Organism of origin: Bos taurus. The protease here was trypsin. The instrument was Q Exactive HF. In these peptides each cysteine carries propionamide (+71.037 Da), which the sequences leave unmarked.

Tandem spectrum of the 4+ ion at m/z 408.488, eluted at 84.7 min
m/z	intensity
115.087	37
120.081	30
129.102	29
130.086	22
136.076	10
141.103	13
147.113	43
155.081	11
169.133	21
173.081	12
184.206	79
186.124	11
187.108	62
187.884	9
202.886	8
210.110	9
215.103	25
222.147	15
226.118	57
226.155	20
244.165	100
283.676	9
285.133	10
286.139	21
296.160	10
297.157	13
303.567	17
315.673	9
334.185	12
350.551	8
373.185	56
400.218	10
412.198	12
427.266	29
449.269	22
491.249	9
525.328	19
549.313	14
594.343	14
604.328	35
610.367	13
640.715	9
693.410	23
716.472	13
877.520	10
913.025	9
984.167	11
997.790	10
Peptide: DVAPQAPVHFLVIPK
Conf.: 0.99
Chemical formula: C78H123N19O19
Calculated monoisotopic mass: 1629.9243 Da
Source protein: Adenosine 5'-monophosphoramidase HINT2 (HINT2, Q8SQ21)
Measured neutral mass: 1629.923 Da
Order taken from the database: D1-V2, P4-A6, P7-V8, F10-I13
Peak assignments: 120.081: immonium F, 129.102: y1-H2O, 130.086: y1-NH3, 147.113: y1, 187.108: a2, 215.103: b2, 226.155: y2-H2O, 244.165: y2, 286.139: b3, 297.157: int APQ, 334.185: int PVH, 350.551: y9+++, 427.266: y7++, 449.269: y12+++, 525.328: y9++, 693.410: int PVHFLV, 716.472: y6